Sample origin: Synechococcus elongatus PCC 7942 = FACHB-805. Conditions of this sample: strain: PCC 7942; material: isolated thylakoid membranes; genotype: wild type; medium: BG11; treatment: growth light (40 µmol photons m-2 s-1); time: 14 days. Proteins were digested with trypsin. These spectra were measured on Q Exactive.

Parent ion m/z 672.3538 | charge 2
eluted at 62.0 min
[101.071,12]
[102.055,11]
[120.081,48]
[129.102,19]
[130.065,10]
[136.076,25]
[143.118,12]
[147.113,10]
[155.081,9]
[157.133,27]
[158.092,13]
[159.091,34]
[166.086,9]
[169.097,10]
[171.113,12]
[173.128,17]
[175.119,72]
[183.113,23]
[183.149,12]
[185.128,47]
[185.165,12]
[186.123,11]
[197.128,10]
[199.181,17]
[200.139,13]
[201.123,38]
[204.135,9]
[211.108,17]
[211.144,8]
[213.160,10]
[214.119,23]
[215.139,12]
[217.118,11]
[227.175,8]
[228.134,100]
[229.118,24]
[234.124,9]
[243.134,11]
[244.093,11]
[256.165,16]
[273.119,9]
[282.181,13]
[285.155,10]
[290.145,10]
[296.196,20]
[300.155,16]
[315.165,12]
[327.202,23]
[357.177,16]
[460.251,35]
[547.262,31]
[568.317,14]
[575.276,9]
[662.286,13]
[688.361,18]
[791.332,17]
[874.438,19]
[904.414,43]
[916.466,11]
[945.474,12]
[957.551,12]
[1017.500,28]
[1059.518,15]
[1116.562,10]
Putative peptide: LNVLLEDWADR [0.99]
Mods: none | Formula: C60H94N16O19 | Precursor error: +3.7 ppm | Explained intensity: 36% | Cleavages seen: 8 of 10 | Protein: Glutathione S-transferase (Synpcc7942_0788, Q31Q49) | Location: 89-99 | Precursor neutral mass: 1342.693 Da | Specificity: one end was not made by the enzyme
Ions assigned:
y1: 175.119
y2: 290.145
y4: 547.262
y5: 662.286
y6: 791.332
y7: 904.414
y8: 1017.500
y9: 1116.562
b2: 228.134
b3: 327.202
y1-NH3: 158.092
y2-NH3: 273.119
b2-NH3: 211.108
a2: 200.139
E immonium: 102.055
W immonium: 159.091